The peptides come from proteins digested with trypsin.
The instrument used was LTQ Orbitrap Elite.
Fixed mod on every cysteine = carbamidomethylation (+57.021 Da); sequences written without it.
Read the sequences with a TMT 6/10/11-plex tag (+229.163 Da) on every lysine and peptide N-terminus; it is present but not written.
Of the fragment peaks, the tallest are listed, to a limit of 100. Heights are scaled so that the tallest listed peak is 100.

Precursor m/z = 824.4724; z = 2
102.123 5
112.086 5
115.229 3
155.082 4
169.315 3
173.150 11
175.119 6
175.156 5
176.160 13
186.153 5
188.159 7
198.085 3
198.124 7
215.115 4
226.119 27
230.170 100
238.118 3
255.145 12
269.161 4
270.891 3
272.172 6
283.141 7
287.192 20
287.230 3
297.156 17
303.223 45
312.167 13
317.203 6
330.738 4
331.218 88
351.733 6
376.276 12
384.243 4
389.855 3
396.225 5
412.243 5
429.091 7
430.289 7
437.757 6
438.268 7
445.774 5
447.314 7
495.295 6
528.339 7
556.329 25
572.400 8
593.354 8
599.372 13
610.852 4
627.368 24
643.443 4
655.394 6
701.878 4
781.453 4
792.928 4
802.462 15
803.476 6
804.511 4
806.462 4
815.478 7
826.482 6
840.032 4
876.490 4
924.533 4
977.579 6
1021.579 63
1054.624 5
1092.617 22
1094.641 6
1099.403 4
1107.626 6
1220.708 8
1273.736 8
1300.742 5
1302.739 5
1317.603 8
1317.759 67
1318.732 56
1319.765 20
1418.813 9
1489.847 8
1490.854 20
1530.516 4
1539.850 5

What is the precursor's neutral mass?
1646.930 Da, calculated as (m/z − 1.00728) × 2.

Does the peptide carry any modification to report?
No, none.

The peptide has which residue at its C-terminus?
R, arginine.

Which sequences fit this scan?
TPQAPTPANLVGPR - 0.99

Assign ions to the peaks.
112.09 is immonium R-NH3, 175.12 is y1+, 230.17 is whole tag, 255.15 is y2-NH3+, 272.17 is y2+, 283.14 is internal PAN, 297.16 is internal PQA, 303.22 is a1+, 312.17 is y3-NH3+, 331.22 is b1+, 396.23 is internal PANL, 412.24 is y8++, 495.30 is internal PANLV, 528.34 is a3+, 556.33 is b3+, 599.37 is a4+, 627.37 is b4+, 655.39 is y6+, 806.46 is y8-NH3+, 815.48 is precursor-H2O++, 924.53 is y9+, 1021.58 is y10+, 1092.62 is y11+, 1302.74 is b11-NH3+, 1319.77 is b11+

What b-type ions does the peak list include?
b1, b3, b4 and b11.